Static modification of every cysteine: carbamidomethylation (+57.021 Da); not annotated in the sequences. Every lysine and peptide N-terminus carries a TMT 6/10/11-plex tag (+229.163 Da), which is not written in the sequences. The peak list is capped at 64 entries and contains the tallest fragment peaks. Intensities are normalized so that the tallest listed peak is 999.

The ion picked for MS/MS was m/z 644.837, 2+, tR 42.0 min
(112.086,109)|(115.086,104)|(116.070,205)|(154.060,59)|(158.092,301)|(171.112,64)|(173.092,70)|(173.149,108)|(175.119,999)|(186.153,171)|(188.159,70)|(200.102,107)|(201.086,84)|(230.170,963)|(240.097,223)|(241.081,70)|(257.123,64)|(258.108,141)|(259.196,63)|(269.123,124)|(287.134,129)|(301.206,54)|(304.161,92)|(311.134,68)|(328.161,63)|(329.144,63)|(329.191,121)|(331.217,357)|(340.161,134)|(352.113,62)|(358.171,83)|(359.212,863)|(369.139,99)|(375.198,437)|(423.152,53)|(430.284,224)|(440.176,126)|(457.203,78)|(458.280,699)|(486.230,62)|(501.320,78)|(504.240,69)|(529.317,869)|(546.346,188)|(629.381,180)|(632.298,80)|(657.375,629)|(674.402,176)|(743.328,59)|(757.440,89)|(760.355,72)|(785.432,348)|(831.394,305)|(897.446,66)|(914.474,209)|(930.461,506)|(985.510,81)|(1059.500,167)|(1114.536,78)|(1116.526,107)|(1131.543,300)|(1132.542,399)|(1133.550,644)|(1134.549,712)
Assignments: y1 (175.119), y2 (304.161), y3 (375.198), y4 (504.240), y5 (632.298), y6 (760.355), y7 (831.394), y8 (930.461), b1 (359.212), b2 (458.280), b3 (529.317), b4 (657.375), b5 (785.432), b6 (914.474), b7 (985.510), y1-NH3 (158.092), y2-NH3 (287.134), y3-NH3 (358.171), y4-H2O (486.230), y6-NH3 (743.328), b6-NH3 (897.446), a1 (331.217), a2 (430.284), a3 (501.320), a4 (629.381), a5 (757.440), VA internal (171.112), EA-CO internal (173.092), AQ internal (200.102), EA internal (201.086), QE-H2O internal (240.097), QQ internal (257.123), QE internal (258.108), QEA-H2O internal (311.134), AQQ internal (328.161), QEA internal (329.144), AQQE internal (457.203), R-NH3 immonium (112.086), cleaved tag (230.170)
Putative IDs:
1. Q[+0.9840]VAQQEAQ[+0.9840]R (prob. 0.99)
Cleavages seen: 8 of 8
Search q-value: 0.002
Organism: Homo sapiens
Observed mass: 1287.659 Da
Order not fixed by the main ion series: none

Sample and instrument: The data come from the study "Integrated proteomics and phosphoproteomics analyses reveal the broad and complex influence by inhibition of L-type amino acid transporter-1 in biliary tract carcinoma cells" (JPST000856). The sample material stems from Homo sapiens. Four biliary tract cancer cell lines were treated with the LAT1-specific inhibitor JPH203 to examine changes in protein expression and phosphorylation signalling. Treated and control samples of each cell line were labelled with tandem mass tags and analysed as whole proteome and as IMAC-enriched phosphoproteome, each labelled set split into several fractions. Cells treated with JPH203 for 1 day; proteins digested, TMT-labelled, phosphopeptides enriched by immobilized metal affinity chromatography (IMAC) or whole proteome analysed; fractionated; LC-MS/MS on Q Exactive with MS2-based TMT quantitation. Experimental condition: strain: HuCCT1; material: biliary tract cancer cells; extract: whole proteome. Proteins were cut into peptides with trypsin. Instrument | Q Exactive.